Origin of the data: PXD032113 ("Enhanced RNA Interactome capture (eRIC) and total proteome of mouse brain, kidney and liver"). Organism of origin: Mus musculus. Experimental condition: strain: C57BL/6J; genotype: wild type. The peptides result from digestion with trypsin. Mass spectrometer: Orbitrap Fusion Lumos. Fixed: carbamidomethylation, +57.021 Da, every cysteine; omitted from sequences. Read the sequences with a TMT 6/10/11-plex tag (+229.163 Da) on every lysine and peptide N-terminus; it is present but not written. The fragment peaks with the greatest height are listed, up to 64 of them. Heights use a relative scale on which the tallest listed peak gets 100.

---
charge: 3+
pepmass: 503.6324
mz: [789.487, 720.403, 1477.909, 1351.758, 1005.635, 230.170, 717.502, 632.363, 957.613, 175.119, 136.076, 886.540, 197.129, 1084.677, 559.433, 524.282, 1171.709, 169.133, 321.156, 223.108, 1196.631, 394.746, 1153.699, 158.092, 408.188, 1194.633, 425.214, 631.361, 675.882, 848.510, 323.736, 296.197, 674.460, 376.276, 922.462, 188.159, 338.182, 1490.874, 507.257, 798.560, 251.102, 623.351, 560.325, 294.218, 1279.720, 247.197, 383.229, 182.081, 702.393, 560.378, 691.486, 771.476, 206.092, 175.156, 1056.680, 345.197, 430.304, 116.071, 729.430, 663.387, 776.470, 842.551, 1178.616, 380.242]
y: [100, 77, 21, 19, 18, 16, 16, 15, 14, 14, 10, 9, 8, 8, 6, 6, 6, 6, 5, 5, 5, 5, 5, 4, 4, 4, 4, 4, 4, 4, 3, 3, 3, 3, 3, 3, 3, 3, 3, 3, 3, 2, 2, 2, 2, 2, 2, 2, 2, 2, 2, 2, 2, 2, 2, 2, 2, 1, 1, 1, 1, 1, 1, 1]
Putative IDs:
#1 KSDPVVSYR | very high
Formula: C62[13C]8H115N15[15N]2O19; Bond coverage: 8 of 8; From protein: Elongation factor 2 (Eef2, P58252)
Peaks accounted for:
- 789.487: b(3)
- 720.403: y(6)
- 230.170: tag ion
- 175.119: y(1)
- 136.076: imm(Y)
- 886.540: b(4)
- 197.129: int(PV)
- 1084.677: b(6)
- 559.433: a(1)
- 524.282: y(4)
- 1171.709: b(7)
- 169.133: int(PV-CO)
- 321.156: y(2)-NH3
- 223.108: int(SY-CO)
- 1153.699: b(7)-H2O
- 158.092: y(1)-NH3
- 408.188: y(3)-NH3
- 425.214: y(3)
- 296.197: int(PVV)
- 674.460: b(2)
- 922.462: y(8)
- 338.182: y(2)
- 507.257: y(4)-NH3
- 251.102: int(SY)
- 623.351: y(5)
- 294.218: b(1)(2+)
- 383.229: int(PVVS)
- 702.393: y(6)-H2O
- 771.476: b(3)-H2O
- 1056.680: a(6)